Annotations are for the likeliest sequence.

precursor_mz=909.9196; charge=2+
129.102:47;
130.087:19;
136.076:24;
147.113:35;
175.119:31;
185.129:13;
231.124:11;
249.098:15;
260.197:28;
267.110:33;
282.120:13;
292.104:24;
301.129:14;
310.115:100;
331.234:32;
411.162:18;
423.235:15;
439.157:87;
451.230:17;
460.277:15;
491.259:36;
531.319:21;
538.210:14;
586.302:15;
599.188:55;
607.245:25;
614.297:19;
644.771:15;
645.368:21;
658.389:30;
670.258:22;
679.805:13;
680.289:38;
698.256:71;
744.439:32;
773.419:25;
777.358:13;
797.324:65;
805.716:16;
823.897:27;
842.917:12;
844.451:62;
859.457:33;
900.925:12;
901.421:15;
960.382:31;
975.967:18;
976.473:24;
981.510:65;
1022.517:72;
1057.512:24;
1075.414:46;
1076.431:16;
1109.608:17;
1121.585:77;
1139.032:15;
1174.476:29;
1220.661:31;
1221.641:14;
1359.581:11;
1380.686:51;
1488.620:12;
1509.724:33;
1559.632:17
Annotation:
- y1+ +K, 147.113
- y2+ +I, 260.197
- y3+ +A, 331.234
- y4+ +E, 460.277
- y5+ +A, 531.319
- y6+ +N, 645.368
- y8+ +DV, 859.457
- y9+ +Y, 1022.517
- y10+ +V, 1121.585
- y11+ +V, 1220.661
- y12+ +C[+57.0215], 1380.686
- y13+ +E, 1509.724
- y14++ +H, 823.897
- b3+ +DGH, 310.115
- b4+ +E, 439.157
- b5+ +C[+57.0215], 599.188
- b6+ +V, 698.256
- b7+ +V, 797.324
- b8+ +Y, 960.382
- b9+ +D, 1075.414
- b9++, 538.210
- b10+ +V, 1174.476
- b11++ +N, 644.771
- b12+ +A, 1359.581
- b12++, 680.289
- b13+ +E, 1488.620
- b14+ +A, 1559.632
- y1-H2O+, 129.102
- y1-NH3+, 130.087
- b3-H2O+, 292.104
- a3+, 282.120
- a4+, 411.162
- a6+, 670.258
- precursor-H2O++, 900.925
- precursor-NH3++, 901.421
- internal AI, 185.129
- internal HE-H2O, 249.098
- internal HE, 267.110
- Y immonium, 136.076
Peptide: DGHEC[+57.0215]VVYDVNAEAIK (prob. 0.99)
PTMs: carbamidomethylation on C5
Chemical formula: C77H119N21O28S
Calculated mass: 1817.8254 Da
Error: -0.4 ppm
Intensity explained: 70%
Bond coverage: 14 of 15
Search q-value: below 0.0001
Source protein: 6-phosphogluconate dehydrogenase (gnd, Q0RQF3)
Location: 22-37
Neutral mass: 1817.825 Da

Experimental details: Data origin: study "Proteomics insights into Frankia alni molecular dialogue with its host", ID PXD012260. The biological material was derived from Frankia alni ACN14a. Recorded for this sample: strain: ACN14a. Digestion was done with trypsin. Spectra from Q Exactive.